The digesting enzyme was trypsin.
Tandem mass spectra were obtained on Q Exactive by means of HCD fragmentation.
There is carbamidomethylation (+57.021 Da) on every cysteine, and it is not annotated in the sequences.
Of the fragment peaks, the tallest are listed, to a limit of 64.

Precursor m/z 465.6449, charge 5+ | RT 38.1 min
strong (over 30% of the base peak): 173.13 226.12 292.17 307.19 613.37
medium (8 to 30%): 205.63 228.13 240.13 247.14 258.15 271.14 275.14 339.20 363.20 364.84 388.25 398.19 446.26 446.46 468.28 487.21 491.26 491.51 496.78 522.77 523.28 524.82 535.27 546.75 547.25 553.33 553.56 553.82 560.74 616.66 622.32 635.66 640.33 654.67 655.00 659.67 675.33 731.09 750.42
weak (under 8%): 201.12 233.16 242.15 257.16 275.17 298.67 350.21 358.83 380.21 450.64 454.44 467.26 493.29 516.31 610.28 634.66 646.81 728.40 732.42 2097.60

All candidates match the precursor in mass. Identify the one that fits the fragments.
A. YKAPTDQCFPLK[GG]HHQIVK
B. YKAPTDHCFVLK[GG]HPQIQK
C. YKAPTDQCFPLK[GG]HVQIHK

YKAPTDHCFVLK[GG]HPQIQK, labeled B. Ion matches (b and y): 4 for A, 15 for B and 4 for C.

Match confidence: 99%
Interpreted peaks: 226.12 = internal PQ, 242.15 = internal QI, 247.14 = internal FV, 257.16 = y2-H2O, 258.15 = y2-NH3, 275.14 = b2-NH3, 275.17 = y2, 292.17 = b2, 298.67 = y5-NH3(2+), 307.19 = y5(2+), 339.20 = internal PQI, 363.20 = b3, 388.25 = y3, 398.19 = b7-H2O(2+), 467.26 = internal PQIQ, 487.21 = b8(2+), 493.29 = internal LK[GG]H, 496.78 = y7(2+), 516.31 = y4, 553.33 = y8(2+), 560.74 = b9(2+), 610.28 = b10(2+), 613.37 = y5, 622.32 = y14(3+), 654.67 = y15(3+), 655.00 = y15(3+) iso1, 750.42 = y6